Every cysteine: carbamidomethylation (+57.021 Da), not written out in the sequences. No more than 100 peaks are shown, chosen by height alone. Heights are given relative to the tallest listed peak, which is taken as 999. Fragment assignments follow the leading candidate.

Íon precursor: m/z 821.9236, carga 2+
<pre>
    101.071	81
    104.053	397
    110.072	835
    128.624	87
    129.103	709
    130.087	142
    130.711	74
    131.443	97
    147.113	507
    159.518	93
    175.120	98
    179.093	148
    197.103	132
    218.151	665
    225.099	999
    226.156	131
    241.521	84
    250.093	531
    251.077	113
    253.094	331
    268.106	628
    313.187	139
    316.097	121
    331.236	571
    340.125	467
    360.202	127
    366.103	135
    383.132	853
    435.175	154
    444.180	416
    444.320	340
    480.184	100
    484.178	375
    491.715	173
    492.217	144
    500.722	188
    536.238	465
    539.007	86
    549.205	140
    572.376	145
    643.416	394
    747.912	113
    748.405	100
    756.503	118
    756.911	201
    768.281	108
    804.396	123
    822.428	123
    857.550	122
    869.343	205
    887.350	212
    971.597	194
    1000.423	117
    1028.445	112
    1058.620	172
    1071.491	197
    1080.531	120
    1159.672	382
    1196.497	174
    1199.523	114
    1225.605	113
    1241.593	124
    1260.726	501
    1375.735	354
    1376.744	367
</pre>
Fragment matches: y1 +K at 147.113 | y2 +A at 218.151 | y3 +L at 331.236 | y4 +L at 444.320 | y5 +Q at 572.376 | y6 +A at 643.416 | y7 +L at 756.503 | y8 +T at 857.550 | y9 +N at 971.597 | y10 +S at 1058.620 | y11 +T at 1159.672 | y12 +T at 1260.726 | y13 +D at 1375.735 | y14++ +H at 756.911 | b2 +(carb)-SH at 268.106 | b3 +D at 383.132 | b4 +T at 484.178 | b8 at 887.350 | b8++ at 444.180 | b9 +L at 1000.423 | b9++ at 500.722 | b10 +A at 1071.491 | b10++ at 536.238 | b11 +Q at 1199.523 | y1-H2O at 129.103 | y1-NH3 at 130.087 | y14-H2O++ at 747.912 | b2-H2O at 250.093 | b7-H2O at 768.281 | b8-H2O at 869.343 | b8-H2O++ at 435.175 | b9-H2O++ at 491.715 | internal HD-CO at 225.099 | internal HD at 253.094 | internal LAQ at 313.187 | Q immonium at 101.071 | H immonium at 110.072 | b9-H2O++ M+1 at 492.217 | y13 M+1 at 1376.744
Peptide call: (carb)-SHDTTSNTLAQLLAK
Estimated confidence: 90%
Elemental formula: C68H115N21O26 | Mass error: +0.3 ppm | Explained intensity: 79% | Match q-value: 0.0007 | From protein: Caveolae-associated protein 3 (CAVIN3, Q969G5) | Protein positions: 70-84 | Organism: Homo sapiens | Precursor neutral mass: 1641.833 Da | Order not fixed by the main ion series: none

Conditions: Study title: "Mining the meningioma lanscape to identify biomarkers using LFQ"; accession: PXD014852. Organism: Homo sapiens. Enzyme used for proteolysis: trypsin. Fragment spectra were generated by HCD and measured on Q Exactive.